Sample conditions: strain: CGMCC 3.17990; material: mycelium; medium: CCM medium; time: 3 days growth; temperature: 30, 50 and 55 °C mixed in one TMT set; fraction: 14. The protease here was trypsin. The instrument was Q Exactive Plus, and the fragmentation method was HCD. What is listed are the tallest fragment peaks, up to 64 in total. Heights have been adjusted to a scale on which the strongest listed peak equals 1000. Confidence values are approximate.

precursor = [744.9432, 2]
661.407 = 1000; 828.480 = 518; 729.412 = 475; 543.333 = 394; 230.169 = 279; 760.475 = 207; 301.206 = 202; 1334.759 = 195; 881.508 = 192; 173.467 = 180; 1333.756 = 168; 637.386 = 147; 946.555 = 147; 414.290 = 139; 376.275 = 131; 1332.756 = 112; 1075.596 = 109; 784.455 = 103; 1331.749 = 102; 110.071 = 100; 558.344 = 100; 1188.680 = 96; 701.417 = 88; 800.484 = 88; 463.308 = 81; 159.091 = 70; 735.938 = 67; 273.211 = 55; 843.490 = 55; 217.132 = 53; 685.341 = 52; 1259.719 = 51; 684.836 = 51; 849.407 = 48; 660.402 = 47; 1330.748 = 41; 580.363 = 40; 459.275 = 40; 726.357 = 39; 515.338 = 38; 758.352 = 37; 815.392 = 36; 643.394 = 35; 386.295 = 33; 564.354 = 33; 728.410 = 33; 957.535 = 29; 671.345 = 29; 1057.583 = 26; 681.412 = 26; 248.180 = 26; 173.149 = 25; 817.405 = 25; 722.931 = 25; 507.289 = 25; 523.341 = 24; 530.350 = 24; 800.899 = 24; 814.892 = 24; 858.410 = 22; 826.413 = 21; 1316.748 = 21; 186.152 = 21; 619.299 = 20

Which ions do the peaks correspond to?
ion	m/z
immonium W	159.091
whole tag	230.169
a1	273.211
b1	301.206
y1	376.275
a2	386.295
b2	414.290
y2	463.308
a3	515.338
b3	543.333
y3	564.354
y4-H2O	643.394
y4	661.407
a4	701.417
b4	729.412
p-H2O++	735.938
y5	760.475
a5	800.484
b5	828.480
y6	946.555
y7-H2O	1057.583
y7	1075.596
y8	1188.680

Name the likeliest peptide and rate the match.
[+229.1629]-ALEWVPTSK[+229.1629]
Probability correct: 0.99
Probably co-isolated: [+229.1629]-AGTVWVNC[+57.0215]HNM[+15.9949]LSHQLPFGGFK[+229.1629]/4 at m/z 744.38, with b3 459.275, y2 523.341, b4 558.344, y3 580.363, y4 637.386, y5 784.455, b6 843.490, y6 881.508, b7 957.535